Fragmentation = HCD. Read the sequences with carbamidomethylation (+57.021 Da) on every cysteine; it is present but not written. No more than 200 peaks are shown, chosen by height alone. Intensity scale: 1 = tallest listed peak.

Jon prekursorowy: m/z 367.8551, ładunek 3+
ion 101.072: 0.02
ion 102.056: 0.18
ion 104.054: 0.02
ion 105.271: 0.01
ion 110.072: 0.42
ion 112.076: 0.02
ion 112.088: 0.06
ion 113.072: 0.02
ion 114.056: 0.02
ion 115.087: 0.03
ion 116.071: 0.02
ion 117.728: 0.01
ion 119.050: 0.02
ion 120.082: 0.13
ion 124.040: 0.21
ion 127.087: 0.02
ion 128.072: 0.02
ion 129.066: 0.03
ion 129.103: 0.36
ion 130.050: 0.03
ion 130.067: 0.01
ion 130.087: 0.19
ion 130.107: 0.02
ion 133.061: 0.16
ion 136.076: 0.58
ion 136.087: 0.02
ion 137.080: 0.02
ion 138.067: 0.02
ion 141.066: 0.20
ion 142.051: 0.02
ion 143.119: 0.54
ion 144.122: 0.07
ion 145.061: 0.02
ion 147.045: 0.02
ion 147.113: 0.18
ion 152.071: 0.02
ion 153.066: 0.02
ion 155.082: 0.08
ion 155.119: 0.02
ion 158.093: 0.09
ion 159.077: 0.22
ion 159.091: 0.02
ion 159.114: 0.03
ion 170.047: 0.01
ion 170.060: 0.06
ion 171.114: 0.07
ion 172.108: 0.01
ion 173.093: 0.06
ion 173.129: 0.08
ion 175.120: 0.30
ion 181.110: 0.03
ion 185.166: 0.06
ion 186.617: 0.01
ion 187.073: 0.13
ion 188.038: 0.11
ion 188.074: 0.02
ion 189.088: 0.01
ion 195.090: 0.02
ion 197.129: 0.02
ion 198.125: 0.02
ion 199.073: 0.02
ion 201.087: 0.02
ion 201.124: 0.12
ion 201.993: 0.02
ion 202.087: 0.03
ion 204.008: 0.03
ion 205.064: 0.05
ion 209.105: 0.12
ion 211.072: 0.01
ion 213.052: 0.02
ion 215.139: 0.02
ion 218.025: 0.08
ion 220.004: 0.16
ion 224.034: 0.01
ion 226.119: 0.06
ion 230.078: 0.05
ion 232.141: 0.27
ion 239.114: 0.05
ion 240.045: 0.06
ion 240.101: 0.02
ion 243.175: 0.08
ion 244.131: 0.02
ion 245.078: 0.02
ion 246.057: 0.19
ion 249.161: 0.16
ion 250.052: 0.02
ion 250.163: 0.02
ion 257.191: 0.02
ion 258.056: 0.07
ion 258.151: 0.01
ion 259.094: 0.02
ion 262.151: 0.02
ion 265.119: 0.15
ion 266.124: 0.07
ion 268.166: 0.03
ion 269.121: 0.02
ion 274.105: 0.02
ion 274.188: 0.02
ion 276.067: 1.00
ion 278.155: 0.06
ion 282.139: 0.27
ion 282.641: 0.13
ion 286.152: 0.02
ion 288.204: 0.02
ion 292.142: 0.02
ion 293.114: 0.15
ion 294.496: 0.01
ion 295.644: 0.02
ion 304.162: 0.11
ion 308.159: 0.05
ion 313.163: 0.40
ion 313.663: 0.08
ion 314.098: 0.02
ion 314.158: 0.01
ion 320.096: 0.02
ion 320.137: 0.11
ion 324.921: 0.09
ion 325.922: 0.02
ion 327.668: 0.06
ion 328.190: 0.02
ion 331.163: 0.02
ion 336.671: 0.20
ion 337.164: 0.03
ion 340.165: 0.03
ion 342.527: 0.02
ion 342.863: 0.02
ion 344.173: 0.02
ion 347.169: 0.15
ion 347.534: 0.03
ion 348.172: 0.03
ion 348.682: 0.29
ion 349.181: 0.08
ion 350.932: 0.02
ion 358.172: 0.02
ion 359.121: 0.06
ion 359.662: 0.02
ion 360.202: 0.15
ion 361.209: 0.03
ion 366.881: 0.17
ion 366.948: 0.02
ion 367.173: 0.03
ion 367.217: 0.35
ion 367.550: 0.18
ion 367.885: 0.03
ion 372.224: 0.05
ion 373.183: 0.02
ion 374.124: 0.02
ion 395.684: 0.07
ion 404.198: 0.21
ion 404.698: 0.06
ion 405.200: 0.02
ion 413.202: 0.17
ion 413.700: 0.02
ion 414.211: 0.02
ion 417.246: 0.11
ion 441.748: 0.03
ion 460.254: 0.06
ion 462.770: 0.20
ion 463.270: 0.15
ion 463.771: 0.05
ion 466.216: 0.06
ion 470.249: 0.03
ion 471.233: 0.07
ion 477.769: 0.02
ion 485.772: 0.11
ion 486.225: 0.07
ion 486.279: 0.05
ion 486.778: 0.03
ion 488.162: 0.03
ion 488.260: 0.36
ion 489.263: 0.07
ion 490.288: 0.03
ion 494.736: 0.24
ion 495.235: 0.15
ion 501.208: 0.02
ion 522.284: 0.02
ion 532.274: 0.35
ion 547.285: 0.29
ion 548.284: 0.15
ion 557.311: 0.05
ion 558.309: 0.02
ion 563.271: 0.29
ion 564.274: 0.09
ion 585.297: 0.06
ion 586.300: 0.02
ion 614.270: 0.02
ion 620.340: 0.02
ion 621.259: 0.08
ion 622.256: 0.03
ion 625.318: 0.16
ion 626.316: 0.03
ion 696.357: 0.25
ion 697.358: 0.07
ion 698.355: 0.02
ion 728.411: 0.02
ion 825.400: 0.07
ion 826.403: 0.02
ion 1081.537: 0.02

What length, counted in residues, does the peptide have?
Residues: 9.

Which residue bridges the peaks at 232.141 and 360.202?
That is a gap of 128.061, so it matches glutamine (Q) (residue mass 128.059).

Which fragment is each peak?
101.072 = Q immonium, 102.056 = E immonium, 110.072 = H immonium, 112.088 = R-NH3 immonium, 136.076 = Y immonium, 137.080 = Y immonium isotope, 158.093 = y1-NH3, 175.120 = y1, 232.141 = y2, 249.161 = a2, 250.163 = a2 isotope, 313.163 = y5 2+, 313.663 = y5 2+ isotope, 337.164 = AHQ internal, 340.165 = y6-NH3 2+, 348.682 = y6 2+, 349.181 = y6 2+ isotope, 360.202 = y3, 361.209 = y3 isotope, 404.198 = y7-H2O 2+, 404.698 = y7-H2O 2+ isotope, 405.200 = y7-H2O 2+ 2nd isotope, 413.202 = y7 2+, 413.700 = y7 2+ isotope, 470.249 = y4-H2O, 471.233 = y4-NH3, 486.225 = y8-NH3 2+, 488.260 = y4, 489.263 = y4 isotope, 494.736 = y8 2+, 495.235 = y8 2+ isotope, 501.208 = YEAH internal, 625.318 = y5, 626.316 = y5 isotope, 696.357 = y6, 697.358 = y6 isotope, 698.355 = y6 2nd isotope, 825.400 = y7, 826.403 = y7 isotope

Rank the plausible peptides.
IYEAHQQGR (0.99)

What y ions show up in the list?
y1, y2, y3, y4, y5, y6, y7 and y8.

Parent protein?
Marginal zone B- and B1-cell-specific protein (MZB1, Q8WU39), residues 155 to 163.